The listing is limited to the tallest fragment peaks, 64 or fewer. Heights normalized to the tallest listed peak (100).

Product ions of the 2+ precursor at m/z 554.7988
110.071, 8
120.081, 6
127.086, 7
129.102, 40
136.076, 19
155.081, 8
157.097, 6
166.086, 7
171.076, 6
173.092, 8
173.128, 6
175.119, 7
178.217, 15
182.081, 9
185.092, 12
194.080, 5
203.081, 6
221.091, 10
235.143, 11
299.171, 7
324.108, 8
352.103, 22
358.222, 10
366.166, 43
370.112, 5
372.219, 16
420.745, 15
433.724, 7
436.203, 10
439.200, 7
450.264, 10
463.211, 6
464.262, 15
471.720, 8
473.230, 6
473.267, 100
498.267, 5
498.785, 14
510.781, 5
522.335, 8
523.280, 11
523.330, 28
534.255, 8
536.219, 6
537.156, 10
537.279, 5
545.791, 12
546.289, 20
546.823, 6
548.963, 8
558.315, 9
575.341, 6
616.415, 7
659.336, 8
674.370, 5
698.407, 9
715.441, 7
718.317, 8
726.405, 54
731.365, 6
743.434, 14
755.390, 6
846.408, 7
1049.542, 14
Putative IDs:
1. RRVYPAPSY, very likely
Elemental formula: C51H77N15O13; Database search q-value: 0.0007
Marked peaks: y1 +Y (182.081) | y3 +PS (366.166) | y5 +PA (534.255) | b4 (575.341) | b6 +PA (743.434) | b6++ (372.219) | b7++ +P (420.745) | b8++ +S (464.262) | b4-NH3 (558.315) | b6-NH3 (726.405) | precursor-H2O++ (545.791) | precursor-NH3++ (546.289) | Y immonium (136.076)

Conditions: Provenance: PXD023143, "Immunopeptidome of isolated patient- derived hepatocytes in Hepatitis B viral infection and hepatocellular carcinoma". The sample was prepared from Homo sapiens. Conditions of this sample: extract: HLA-I bound peptides (immunoprecipitation). Proteolytic digestion was not part of the sample preparation. Acquired on Orbitrap Fusion Lumos with HCD.